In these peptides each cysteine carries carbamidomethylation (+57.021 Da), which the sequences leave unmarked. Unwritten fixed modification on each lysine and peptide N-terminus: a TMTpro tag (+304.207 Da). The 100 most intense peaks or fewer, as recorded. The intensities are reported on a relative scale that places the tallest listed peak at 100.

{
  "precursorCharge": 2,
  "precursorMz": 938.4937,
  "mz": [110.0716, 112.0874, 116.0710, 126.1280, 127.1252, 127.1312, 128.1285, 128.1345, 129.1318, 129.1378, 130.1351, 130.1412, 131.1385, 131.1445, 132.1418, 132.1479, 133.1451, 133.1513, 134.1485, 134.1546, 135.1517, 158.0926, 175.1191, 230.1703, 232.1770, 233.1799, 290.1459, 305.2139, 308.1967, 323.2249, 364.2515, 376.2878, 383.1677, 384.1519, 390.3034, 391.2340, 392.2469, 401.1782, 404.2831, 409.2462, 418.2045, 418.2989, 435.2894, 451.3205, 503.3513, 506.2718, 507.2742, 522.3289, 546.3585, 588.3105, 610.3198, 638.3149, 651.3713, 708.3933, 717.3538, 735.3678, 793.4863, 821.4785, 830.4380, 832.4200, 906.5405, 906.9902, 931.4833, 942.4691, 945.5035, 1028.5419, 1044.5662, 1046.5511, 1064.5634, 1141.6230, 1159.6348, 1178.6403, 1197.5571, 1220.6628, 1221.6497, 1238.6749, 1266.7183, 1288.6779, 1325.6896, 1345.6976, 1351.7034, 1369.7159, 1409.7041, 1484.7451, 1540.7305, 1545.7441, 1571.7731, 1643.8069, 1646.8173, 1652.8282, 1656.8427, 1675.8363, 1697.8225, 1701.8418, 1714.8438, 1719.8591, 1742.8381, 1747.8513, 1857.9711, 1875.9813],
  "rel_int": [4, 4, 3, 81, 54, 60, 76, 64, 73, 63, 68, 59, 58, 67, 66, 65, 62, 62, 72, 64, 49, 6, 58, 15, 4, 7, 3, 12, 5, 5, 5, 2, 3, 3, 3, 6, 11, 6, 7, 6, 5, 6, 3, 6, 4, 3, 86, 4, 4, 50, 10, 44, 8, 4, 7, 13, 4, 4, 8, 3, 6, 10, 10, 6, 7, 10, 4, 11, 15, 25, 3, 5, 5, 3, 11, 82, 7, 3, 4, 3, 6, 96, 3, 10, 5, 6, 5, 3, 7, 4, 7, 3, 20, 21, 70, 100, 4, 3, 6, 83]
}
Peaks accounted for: 175.1191 y1 +R | 290.1459 y2 +D | 418.2045 y3 +Q | 588.3105 y5 +GI | 717.3538 y6 +E | 830.4380 y7 +L | 931.4833 y8 +T | 1044.5662 y9 +L | 1141.6230 y10 +P | 1238.6749 y11 +P | 1369.7159 y12 +M | 1484.7451 y13 +D | 392.2469 b1 +S | 507.2742 b2 +D | 638.3149 b3 +M | 735.3678 b4 +P | 832.4200 b5 +P | 945.5035 b6 +L | 1046.5511 b7 +T | 1159.6348 b8 +L | 1288.6779 b9 +E | 1345.6976 b10 +G | 158.0926 y1-NH3 | 401.1782 y3-NH3 | 1220.6628 y11-H2O | 1221.6497 y11-NH3 | 1351.7034 y12-H2O | 1028.5419 b7-H2O | 364.2515 a1 | 610.3198 a3 | 1875.9813 prec | 308.1967 internal PPL | 409.2462 internal PPLT | 522.3289 internal PPLTL | 651.3713 internal PPLTLE | 112.0874 R-NH3 immonium | 305.2139 tag ion | 126.1280 tag reporter | 127.1252 tag reporter | 127.1312 tag reporter | 128.1285 tag reporter | 128.1345 tag reporter | 129.1318 tag reporter | 129.1378 tag reporter | 130.1351 tag reporter | 130.1412 tag reporter | 131.1385 tag reporter | 131.1445 tag reporter | 132.1418 tag reporter | 132.1479 tag reporter | 133.1451 tag reporter | 133.1513 tag reporter | 134.1485 tag reporter | 134.1546 tag reporter | 135.1517 tag reporter
Proposed peptides:
  SDMPPLTLEGIQDR: 0.99
Modified residues: only the fixed ones | Explained intensity: 82% | Protein: Acyl carrier protein, mitochondrial (NDUFAB1, O14561) | Cleavage: one end was not made by the enzyme

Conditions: The specimen is from Homo sapiens. The peptides come from proteins digested with trypsin. Instrument = Q Exactive HF-X. Note that fragments of known charge are reported as if singly charged.